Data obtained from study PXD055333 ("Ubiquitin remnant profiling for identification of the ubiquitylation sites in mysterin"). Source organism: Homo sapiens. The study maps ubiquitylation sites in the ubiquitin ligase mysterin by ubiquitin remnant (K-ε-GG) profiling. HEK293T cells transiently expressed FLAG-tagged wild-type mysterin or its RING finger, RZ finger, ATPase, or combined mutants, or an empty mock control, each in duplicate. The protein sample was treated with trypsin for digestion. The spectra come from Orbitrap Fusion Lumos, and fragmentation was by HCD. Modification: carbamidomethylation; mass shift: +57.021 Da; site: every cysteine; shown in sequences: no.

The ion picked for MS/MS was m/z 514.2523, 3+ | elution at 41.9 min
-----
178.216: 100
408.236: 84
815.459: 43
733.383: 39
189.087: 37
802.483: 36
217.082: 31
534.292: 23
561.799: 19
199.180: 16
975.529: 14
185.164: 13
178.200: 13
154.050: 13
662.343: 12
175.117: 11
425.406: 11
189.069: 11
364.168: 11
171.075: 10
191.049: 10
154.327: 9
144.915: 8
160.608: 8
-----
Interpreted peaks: [(534.292, "y5"), (662.343, "y6"), (733.383, "y7"), (975.529, "y8"), (561.799, "y9^2"), (217.082, "b2"), (189.087, "a2")]
Leading candidate: SEMAFK[GG]AQNATTK [99%]
Mods: a diglycine remnant of ubiquitin on K6
Error: -0.0 ppm
Bond coverage: 6 of 12
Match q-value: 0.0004
Species: Homo sapiens